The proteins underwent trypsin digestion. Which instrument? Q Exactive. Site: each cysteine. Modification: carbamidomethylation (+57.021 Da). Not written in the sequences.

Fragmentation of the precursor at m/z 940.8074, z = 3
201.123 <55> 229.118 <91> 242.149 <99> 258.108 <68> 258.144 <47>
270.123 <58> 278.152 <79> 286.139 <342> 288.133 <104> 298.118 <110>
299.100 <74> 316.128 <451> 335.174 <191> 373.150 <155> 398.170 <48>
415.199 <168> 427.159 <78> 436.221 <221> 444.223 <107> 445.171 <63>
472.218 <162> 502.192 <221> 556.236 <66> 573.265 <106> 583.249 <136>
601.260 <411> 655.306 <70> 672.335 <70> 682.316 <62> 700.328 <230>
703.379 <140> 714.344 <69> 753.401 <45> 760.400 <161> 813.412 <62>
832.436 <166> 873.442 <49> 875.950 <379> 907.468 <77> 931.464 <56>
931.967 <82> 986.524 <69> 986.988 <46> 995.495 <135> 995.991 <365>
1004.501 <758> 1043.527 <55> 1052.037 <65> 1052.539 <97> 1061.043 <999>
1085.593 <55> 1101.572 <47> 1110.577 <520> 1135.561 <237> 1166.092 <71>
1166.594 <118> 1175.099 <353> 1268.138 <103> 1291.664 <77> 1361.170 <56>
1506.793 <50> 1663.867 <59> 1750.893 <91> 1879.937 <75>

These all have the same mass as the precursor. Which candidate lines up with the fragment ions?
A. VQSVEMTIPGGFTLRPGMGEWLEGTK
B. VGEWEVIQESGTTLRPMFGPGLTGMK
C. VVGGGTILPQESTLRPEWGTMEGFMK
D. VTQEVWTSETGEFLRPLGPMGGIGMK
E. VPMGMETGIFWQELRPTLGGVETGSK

VGEWEVIQESGTTLRPMFGPGLTGMK, candidate B.

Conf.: very strong
Peak identities: internal EV-CO at 201.123 | internal EV at 229.118 | internal IQ at 242.149 | internal QE at 258.108 | a3+ at 258.144 | y2+ at 278.152 | b3+ at 286.139 | internal EW-CO at 288.133 | internal EW-H2O at 298.118 | internal EW at 316.128 | y3+ at 335.174 | internal GEW at 373.150 | internal WEV at 415.199 | internal EWE-H2O at 427.159 | y4+ at 436.221 | a4+ at 444.223 | internal EWE at 445.171 | b4+ at 472.218 | internal GEWE at 502.192 | a5+ at 573.265 | b5-H2O+ at 583.249 | b5+ at 601.260 | a6+ at 672.335 | b6-H2O+ at 682.316 | b6+ at 700.328 | y7+ at 703.379 | y14++ at 753.401 | y8+ at 760.400 | b7+ at 813.412 | y16++ at 832.436 | y17++ at 875.950 | y9+ at 907.468 | y18-H2O++ at 931.464 | y18-NH3++ at 931.967 | y19-H2O++ at 995.495 | y19-NH3++ at 995.991 | y19++ at 1004.501 | y20-H2O++ at 1052.037 | y20-NH3++ at 1052.539 | y20++ at 1061.043 | y21-H2O++ at 1101.572 | y21++ at 1110.577 | y11+ at 1135.561 | y22-H2O++ at 1166.092 | y22-NH3++ at 1166.594 | y22++ at 1175.099 | y23++ at 1268.138 | y12+ at 1291.664 | y25++ at 1361.170 | y16+ at 1663.867 | y17+ at 1750.893 | y18+ at 1879.937